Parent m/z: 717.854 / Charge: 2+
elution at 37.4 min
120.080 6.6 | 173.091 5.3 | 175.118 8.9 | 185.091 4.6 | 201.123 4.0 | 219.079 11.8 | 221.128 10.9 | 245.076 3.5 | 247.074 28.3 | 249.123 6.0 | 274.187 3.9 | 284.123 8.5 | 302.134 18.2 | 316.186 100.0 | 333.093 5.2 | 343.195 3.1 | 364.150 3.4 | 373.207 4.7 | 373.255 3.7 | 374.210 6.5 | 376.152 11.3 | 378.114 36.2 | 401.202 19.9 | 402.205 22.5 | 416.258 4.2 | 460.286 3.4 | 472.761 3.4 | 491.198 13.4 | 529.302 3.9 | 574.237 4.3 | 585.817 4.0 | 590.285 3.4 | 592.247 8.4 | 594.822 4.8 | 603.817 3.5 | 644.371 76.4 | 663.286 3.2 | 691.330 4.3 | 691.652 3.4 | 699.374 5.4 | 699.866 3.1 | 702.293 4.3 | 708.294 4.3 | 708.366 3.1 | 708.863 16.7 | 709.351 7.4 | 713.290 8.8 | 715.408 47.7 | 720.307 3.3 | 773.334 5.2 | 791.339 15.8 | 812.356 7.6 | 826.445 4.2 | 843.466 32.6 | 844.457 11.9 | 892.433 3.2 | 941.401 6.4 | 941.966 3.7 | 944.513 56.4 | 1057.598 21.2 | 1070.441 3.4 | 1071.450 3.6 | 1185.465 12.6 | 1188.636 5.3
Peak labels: 644.371 = y6; 944.513 = y9; 715.408 = y7; 378.114 = b3; 843.466 = y8; 247.074 = b2; 1057.598 = y10; 791.339 = b7; 491.198 = b4; 219.079 = a2; 175.118 = y1; 592.247 = b5; 1188.636 = y11; 773.334 = b7-H2O; 594.822 = y11++; 373.207 = SSVV internal; 185.091 = PS internal; 574.237 = b5-H2O; 702.293 = b6-H2O; 826.445 = y8-NH3; 585.817 = y11-H2O++; 274.187 = y2; 529.302 = y10++; 373.255 = y3; 460.286 = y4; 472.761 = y9++; 720.307 = b6; 343.195 = LTQ internal
Putative peptide: DMMLTQAPSSVVR
Posterior probability: 99%
PTMs: none
Elemental formula: C59H103N17O20S2
Calculated monoisotopic mass: 1433.7007 Da
Neutral mass: 1433.693 Da
Order not fixed by the main ion series: D1-M2, P8-S9

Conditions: Sample conditions: run type: standard. The experiment used HCD for fragmentation. The peptides are synthetic standards.